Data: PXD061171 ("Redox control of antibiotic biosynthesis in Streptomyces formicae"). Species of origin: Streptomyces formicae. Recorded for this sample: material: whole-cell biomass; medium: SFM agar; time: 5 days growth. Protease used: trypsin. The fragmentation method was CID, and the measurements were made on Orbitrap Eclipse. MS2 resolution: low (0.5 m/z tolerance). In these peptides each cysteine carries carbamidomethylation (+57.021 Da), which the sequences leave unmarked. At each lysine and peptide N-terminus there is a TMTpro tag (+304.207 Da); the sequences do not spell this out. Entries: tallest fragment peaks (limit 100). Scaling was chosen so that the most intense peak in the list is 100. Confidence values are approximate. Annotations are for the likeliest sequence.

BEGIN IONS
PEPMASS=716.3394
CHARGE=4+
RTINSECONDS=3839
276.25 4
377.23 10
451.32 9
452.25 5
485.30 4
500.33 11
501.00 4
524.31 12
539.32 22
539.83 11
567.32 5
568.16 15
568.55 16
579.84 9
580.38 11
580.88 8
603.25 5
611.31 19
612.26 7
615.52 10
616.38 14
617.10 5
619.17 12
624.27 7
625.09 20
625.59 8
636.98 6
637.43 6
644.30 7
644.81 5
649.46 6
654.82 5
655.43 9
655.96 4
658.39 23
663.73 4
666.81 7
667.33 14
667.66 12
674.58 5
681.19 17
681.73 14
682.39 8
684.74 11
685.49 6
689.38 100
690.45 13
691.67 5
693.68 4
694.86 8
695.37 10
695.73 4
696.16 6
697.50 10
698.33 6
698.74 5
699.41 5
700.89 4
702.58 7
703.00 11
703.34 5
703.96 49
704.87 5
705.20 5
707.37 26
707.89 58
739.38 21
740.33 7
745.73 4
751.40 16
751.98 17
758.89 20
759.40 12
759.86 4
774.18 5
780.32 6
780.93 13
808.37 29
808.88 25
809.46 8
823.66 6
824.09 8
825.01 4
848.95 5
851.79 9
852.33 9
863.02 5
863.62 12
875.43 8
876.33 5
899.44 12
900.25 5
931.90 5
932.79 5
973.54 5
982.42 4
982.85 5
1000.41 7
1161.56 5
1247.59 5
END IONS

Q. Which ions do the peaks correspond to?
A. 276.25 is y2+ | 377.23 is y3+ | 524.31 is y4+ | 611.31 is y5+ | 739.38 is y7+ | 899.44 is y8+ | 1000.41 is y9+ | 1247.59 is y11+ | 624.27 is y11++ | 579.84 is b7++ | 758.89 is b10++ | 808.37 is b11++ | 851.79 is b12++ | 612.26 is y5+ M+1 | 740.33 is y7+ M+1 | 900.25 is y8+ M+1

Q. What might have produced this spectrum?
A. DIHPEYVETQVSCTCGASFTTR [99%]

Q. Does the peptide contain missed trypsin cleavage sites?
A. None.

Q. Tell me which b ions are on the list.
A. b7, b10, b11 and b12.

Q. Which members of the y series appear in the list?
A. y2, y3, y4, y5, y7, y8, y9 and y11.

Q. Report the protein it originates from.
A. Large ribosomal subunit protein bL31 (rpmE, A0A291QGC2), residues 4 to 25.